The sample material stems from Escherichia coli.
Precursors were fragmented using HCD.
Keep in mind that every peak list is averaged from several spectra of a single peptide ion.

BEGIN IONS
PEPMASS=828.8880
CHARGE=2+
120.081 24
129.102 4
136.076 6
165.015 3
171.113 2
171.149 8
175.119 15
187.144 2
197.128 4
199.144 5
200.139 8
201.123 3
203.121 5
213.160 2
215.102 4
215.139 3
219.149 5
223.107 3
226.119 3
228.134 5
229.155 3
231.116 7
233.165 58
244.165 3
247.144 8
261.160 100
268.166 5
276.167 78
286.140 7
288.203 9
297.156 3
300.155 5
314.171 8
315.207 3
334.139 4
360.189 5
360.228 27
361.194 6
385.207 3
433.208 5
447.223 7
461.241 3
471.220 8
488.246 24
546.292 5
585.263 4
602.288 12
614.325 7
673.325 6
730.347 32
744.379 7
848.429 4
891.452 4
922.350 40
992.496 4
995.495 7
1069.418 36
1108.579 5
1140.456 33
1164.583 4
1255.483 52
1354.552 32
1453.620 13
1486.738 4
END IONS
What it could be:
1. LFVVDAFC[Dioxidation]GANPDTR - confident
Elemental formula: C72H109N19O24S | Share of listed intensity explained: 55% | Cleavages seen: 8 of 14 | From protein: Phosphoenolpyruvate carboxykinase (ATP) (pckA, P22259) | Residues: 118-132 | Protein's organism: Escherichia coli
Fragment ions:
imm(F)	120.081
int. VV-CO	171.149
y1	175.119
int. VV	199.144
int. VD	215.102
int. FV-CO	219.149
a2	233.165
int. FV	247.144
b2	261.160
y2	276.167
int. VDA	286.140
int. VVD	314.171
int. DAF	334.139
b3	360.228
int. VVDA	385.207
int. VDAF	433.208
int. FVVD	461.241
y4-NH3	471.220
y4	488.246
y5-NH3	585.263
y5	602.288
y6	673.325
y7	730.347